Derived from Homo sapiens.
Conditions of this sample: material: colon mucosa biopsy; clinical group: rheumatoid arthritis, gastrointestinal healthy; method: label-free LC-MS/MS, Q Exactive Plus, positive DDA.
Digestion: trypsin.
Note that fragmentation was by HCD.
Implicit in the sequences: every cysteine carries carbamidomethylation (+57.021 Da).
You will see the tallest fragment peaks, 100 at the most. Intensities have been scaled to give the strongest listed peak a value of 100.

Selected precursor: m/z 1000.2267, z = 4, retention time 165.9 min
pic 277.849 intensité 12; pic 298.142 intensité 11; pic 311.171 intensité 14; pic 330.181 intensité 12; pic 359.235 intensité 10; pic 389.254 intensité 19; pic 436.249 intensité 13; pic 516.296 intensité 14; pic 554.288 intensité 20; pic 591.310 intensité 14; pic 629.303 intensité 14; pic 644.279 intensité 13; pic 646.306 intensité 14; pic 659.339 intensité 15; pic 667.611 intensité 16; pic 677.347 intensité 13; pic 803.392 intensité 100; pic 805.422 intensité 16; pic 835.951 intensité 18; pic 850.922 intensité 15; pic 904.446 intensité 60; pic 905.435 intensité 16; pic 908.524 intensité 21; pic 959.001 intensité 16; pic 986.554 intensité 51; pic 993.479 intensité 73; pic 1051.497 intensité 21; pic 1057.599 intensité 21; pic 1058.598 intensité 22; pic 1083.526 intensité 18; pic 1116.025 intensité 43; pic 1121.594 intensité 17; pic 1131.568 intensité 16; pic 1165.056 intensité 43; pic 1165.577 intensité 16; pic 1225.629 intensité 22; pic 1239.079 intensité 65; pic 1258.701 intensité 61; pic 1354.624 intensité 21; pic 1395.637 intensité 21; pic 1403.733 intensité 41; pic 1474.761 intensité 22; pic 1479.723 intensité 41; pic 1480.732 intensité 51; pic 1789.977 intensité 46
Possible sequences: {"FTVDTISAGQGDVMVFVEDPEGNKEEAQVTPDSDKNK as its M+1 isotope": "toss-up, 60%", "other": "toss-up, 40%"}
Observed mass: 3996.878 Da (M+1 peak)
Ion assignments: 330.181 -> b3-H2O; 389.254 -> y3; 591.310 -> y5; 659.339 -> b6-H2O; 677.347 -> b6; 803.392 -> y7; 904.446 -> y8; 993.479 -> y18++; 1131.568 -> y10; 1165.056 -> y21++